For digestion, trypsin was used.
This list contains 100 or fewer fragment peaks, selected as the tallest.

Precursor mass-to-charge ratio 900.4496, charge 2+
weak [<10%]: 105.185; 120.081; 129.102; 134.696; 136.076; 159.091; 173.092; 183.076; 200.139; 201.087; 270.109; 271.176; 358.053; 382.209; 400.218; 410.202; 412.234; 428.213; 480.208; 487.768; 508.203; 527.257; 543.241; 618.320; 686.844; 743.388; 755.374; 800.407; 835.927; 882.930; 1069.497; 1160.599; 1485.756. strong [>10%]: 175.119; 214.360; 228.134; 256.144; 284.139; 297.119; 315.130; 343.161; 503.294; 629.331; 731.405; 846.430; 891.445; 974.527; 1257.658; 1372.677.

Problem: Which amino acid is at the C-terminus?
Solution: Arginine, written R.

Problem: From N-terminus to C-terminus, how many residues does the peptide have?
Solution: The peptide is 15 residues long.

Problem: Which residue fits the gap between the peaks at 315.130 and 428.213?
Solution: A gap of 113.083 fits leucine or isoleucine (L/I), residue mass 113.084.

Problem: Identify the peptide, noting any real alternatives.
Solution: EANLDPWKDIDNTLR, secure, 99%

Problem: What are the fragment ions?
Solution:
1257.66: y10
629.33: y10^2
846.43: y7
503.29: y4
315.13: b3
297.12: b3-18
974.53: y8
891.45: precursor-18^2
731.41: y6
1372.68: y11
175.12: y1
284.14: int(PW)
228.13: int(NL)
256.14: int(PW-28)
343.16: int(NLD)
800.41: y13^2
543.24: b5
412.23: int(PWK)
743.39: y12^2
183.08: b2-18
410.20: b4-18
428.21: b4
686.84: y11^2
618.32: y5
201.09: b2
1160.60: y9
835.93: y14^2
1069.50: b9
200.14: int(NL-28)
487.77: y8^2
173.09: a2
1485.76: y12
159.09: imm(W)
527.26: int(DPWK)
755.37: int(PWKDID)
400.22: a4
271.18: y2-17

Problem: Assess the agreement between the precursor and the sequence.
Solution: From the calculated m/z, 900.4498, an error of -0.2 ppm follows.

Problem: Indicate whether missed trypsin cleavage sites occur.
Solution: 1, C-terminal to K8.